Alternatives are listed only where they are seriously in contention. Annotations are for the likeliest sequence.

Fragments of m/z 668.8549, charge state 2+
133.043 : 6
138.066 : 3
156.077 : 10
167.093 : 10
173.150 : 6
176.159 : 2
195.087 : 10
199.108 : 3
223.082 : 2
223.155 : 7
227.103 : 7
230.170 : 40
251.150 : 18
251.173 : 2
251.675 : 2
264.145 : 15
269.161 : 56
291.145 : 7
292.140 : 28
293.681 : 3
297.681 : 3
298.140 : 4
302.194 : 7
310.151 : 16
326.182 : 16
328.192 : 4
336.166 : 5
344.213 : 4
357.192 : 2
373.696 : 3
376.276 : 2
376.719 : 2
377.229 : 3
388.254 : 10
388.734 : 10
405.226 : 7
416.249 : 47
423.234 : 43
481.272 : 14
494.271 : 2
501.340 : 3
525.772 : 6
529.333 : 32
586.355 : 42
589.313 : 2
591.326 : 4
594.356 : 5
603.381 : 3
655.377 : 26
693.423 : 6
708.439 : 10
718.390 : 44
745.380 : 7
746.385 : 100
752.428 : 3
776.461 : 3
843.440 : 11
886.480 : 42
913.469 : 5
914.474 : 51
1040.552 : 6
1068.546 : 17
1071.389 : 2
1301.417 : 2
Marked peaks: 269.161 -> y_2, 326.182 -> y_3, 423.234 -> y_4, 494.271 -> y_5, 591.326 -> y_6, 416.249 -> b_1, 529.333 -> b_2, 586.355 -> b_3, 746.385 -> b_4, 843.440 -> b_5, 914.474 -> b_6, 1068.546 -> b_8, 251.150 -> y_2-18, 405.226 -> y_4-18, 388.254 -> a_1, 501.340 -> a_2, 718.390 -> a_4, 886.480 -> a_6, 1040.552 -> a_8, 167.093 -> internal GH-28, 195.087 -> internal GH, 292.140 -> internal PGH, 133.043 -> C(cam) immonium, 230.170 -> tag ion
Hits: {"(+229.16)-WLGC(+57.02)PAPGHL": 0.99}
Mods: a TMT 6/10/11-plex tag on the N-terminus and carbamidomethylation on C4
Theoretical neutral mass: 1335.6961 Da
Precursor mass error: -0.6 ppm
Explained intensity: 74%
Bond coverage: 8 of 9
Source protein: Vitronectin (VTN, P04004)
Taxon: Homo sapiens
Observed mass: 1335.695 Da
Residues whose order the peaks leave open: H9-L10

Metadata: Biological source: Homo sapiens. Enzymatic digestion was performed using trypsin. Spectra from Q Exactive, fragmentation method HCD.